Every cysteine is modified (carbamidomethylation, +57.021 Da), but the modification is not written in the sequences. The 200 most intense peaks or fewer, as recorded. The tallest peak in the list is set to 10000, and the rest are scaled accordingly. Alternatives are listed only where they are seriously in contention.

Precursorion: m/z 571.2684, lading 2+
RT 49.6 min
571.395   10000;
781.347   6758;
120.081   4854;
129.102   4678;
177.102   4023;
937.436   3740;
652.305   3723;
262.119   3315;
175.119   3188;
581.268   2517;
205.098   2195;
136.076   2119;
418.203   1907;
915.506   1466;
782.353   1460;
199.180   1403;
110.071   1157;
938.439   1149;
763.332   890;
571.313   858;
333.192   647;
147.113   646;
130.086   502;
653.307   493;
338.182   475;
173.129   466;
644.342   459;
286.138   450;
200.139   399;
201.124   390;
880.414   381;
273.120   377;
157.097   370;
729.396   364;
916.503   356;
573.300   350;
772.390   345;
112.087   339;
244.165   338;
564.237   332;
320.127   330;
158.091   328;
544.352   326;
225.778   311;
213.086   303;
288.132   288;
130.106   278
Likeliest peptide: GFGVEAYGADR, 0.99
PTMs: none
Molecular formula: C50H72N14O17
Share of listed intensity explained: 68%
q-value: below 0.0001
Order not fixed by the main ion series: G1-F2, V4-E5, A9-D10
Annotated peaks:
112.087	immonium R-NH3
120.081	immonium F
129.102	int GV-CO
130.106	int GV-CO+i
136.076	immonium Y
157.097	int GV
158.091	y1-NH3
175.119	y1
177.102	a2
205.098	b2
262.119	b3
273.120	y2-NH3
286.138	int GVE
418.203	y4
564.237	y5-NH3
581.268	y5
652.305	y6
653.307	y6+i
781.347	b8
782.353	b8+i
880.414	y8
937.436	y9
938.439	y9+i

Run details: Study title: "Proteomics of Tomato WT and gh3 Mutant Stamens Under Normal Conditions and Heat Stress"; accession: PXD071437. Biological source: Solanum lycopersicum. Sample conditions: strain: Micro-Tom; material: stamens from 10 mm floral buds. Proteins were cut into peptides with trypsin. Mass spectrometer: Q Exactive.